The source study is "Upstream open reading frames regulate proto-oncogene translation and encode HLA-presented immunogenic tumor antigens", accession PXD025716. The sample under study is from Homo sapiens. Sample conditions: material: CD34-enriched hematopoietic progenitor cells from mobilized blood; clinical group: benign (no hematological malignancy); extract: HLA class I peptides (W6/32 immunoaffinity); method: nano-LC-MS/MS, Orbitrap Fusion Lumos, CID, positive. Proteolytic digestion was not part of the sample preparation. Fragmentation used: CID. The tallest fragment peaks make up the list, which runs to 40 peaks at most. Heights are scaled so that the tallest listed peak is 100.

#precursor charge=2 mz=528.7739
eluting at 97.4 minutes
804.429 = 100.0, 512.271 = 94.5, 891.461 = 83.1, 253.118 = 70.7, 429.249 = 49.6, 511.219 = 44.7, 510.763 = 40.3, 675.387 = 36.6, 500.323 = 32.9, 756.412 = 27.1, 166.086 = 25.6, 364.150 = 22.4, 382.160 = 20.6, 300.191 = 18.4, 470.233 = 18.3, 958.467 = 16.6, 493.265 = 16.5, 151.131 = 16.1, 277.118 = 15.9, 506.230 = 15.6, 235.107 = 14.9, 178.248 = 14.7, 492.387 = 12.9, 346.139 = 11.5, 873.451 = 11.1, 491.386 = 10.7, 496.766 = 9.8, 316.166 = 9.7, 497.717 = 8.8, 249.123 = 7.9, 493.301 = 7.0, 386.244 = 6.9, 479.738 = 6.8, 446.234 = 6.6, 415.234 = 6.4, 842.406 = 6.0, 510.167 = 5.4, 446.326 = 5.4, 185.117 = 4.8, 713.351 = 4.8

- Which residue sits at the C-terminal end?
  Phenylalanine (F)

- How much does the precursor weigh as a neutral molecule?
  Evaluating 2 × (m/z − 1.00728) gives 1055.533 Da.

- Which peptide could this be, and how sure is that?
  {"VPFALFESF": 0.99}

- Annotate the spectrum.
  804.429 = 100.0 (b7), 512.271 = 94.5 (?), 891.461 = 83.1 (b8), 253.118 = 70.7 (y2), 429.249 = 49.6 (internal PFAL), 511.219 = 44.7 (y4-H2O), 510.763 = 40.3 (?), 675.387 = 36.6 (b6), 500.323 = 32.9 (?), 756.412 = 27.1 (?), 166.086 = 25.6 (y1), 364.150 = 22.4 (y3-H2O), 382.160 = 20.6 (y3), 300.191 = 18.4 (?), 470.233 = 18.3 (?), 958.467 = 16.6 (?), 493.265 = 16.5 (?), 151.131 = 16.1 (?), 277.118 = 15.9 (internal FE), 506.230 = 15.6 (?), 235.107 = 14.9 (y2-H2O), 178.248 = 14.7 (?), 492.387 = 12.9 (?), 346.139 = 11.5 (?), 873.451 = 11.1 (b8-H2O), 491.386 = 10.7 (?), 496.766 = 9.8 (?), 316.166 = 9.7 (internal PFA), 497.717 = 8.8 (?), 249.123 = 7.9 (internal FE-CO), 493.301 = 7.0 (?), 386.244 = 6.9 (?), 479.738 = 6.8 (?), 446.234 = 6.6 (?), 415.234 = 6.4 (b4), 842.406 = 6.0 (y7-H2O), 510.167 = 5.4 (?), 446.326 = 5.4 (?), 185.117 = 4.8 (?), 713.351 = 4.8 (y6)

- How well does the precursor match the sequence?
  Expected m/z 528.7737; deviation +0.4 ppm.

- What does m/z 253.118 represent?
  The annotation at m/z 253.118 is y2, which stands for the last 2 residues (SF), charge 1+.